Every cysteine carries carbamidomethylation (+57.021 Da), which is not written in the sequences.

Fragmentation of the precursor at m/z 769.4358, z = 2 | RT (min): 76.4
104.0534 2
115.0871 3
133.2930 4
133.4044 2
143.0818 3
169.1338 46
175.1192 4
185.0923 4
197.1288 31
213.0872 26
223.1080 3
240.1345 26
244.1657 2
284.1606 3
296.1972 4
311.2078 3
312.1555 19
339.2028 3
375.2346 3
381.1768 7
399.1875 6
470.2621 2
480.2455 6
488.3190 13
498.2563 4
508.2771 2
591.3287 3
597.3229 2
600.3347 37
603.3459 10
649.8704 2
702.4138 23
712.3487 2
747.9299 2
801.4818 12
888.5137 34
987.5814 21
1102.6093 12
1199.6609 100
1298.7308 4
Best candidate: [Carbamyl]-VPVPDVSVVDLTVR
Confidence: 0.80
Neutral mass: 1536.857 Da
Identified fragments: 175.1192 is y1, 375.2346 is y3, 488.3190 is y4, 603.3459 is y5, 702.4138 is y6, 801.4818 is y7, 888.5137 is y8, 987.5814 is y9, 1102.6093 is y10, 1199.6609 is y11, 600.3347 is y11++, 1298.7308 is y12, 649.8704 is y12++, 143.0818 is b1, 240.1345 is b2, 339.2028 is b3, 591.3287 is y11-H2O++, 115.0871 is a1, 311.2078 is a3, 169.1338 is internal PV-CO, 185.0923 is internal PD-CO, 197.1288 is internal PV, 213.0872 is internal PD, 312.1555 is internal VPD, 399.1875 is internal PDVS, 498.2563 is internal PDVSV, 508.2771 is internal PVPDV, 597.3229 is internal PDVSVV

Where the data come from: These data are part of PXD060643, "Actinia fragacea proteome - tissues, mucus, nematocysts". The specimen is from Actinia fragacea. The sample: extract: SDT buffer protein extract, trypsin digest. The digesting enzyme was trypsin. For these measurements the instrument was Q Exactive HF and fragmentation was done by HCD.